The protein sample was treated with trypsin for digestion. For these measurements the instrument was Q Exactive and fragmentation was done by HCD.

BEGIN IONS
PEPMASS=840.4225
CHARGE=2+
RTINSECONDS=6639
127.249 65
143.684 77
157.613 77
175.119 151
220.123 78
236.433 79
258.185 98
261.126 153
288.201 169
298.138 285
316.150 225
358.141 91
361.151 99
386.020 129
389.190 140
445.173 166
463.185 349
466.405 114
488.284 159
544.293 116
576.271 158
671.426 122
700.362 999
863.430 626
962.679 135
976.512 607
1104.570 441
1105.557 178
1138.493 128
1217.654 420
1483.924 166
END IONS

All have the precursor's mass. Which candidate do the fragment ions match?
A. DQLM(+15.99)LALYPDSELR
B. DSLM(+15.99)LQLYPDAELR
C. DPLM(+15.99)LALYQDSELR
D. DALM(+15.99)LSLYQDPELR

It is B, DSLM(+15.99)LQLYPDAELR.

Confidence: very strong
Labelled peaks: {"175.119": "y1", "288.201": "y2", "488.284": "y4", "700.362": "y6", "863.430": "y7", "976.512": "y8", "1104.570": "y9", "1217.654": "y10", "316.150": "b3", "463.185": "b4", "576.271": "b5", "298.138": "b3-H2O", "445.173": "b4-H2O", "261.126": "LM(+15.99) internal"}